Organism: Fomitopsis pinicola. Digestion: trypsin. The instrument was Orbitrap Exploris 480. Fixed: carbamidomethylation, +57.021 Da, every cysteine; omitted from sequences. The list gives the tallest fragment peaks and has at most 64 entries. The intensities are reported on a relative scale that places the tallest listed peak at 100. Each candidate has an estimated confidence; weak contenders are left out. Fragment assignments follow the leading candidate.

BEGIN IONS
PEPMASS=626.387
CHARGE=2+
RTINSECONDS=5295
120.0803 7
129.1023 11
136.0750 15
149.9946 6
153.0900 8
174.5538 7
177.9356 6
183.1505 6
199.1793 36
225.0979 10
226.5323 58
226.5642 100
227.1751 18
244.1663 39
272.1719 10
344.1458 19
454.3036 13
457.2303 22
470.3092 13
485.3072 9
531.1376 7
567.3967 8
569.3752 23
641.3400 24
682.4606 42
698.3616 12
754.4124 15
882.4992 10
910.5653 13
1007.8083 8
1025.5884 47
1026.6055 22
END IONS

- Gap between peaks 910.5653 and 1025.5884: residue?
  The step is 115.0231; aspartate (D) has residue mass 115.0269 and matches it.

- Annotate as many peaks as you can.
  272.17 [y(2)], 470.31 [y(4)], 569.38 [y(5)], 682.46 [y(6)], 910.57 [y(8)], 1025.59 [y(9)], 227.18 [b(2)], 457.23 [b(4)], 199.18 [a(2)], 344.15 [internal LDD]

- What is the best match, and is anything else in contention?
  ILDDILVVVPR (99%)

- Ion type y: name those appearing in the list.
  y2, y4, y5, y6, y8 and y9.

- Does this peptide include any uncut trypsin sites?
  No missed sites.

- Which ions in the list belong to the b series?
  b2 and b4.

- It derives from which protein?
  Protein MON2 homolog (DAEQUDRAFT_470892, A0A165MYG0, Daedalea quercina), residues 887 to 897.